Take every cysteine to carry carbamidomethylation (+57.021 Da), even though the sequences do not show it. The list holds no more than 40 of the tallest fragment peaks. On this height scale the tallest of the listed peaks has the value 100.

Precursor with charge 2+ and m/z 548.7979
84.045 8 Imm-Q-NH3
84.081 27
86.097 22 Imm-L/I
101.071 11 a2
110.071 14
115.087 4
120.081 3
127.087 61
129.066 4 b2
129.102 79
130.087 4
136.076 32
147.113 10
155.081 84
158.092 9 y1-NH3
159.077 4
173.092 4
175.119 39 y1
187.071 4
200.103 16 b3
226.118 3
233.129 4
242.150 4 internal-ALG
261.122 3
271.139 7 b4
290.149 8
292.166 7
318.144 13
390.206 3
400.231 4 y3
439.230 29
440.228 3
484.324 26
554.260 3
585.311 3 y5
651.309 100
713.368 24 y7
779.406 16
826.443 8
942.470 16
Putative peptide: GAAALGAGQPQR
Chance of being right: 99%
Runners-up: -
PTMs: none
Calculated monoisotopic mass: 1095.5785 Da
Error: +2.5 ppm
Explained intensity: 21%
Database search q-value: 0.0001
Protein match: Tetratricopeptide repeat protein (MXAN_4308, Q1D4E0)
Protein's organism: Myxococcus xanthus
Observed mass: 1095.581 Da
Order not shown by the fragments: G1-A2, G6-A7, G8-Q9, P10-Q11

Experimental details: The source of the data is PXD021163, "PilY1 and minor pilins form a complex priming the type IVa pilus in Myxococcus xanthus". Biological source: Myxococcus xanthus DK 1622. Sample details: strain: DK1622 derivative. The proteins were cleaved with trypsin. Mass spectrometer: Q Exactive.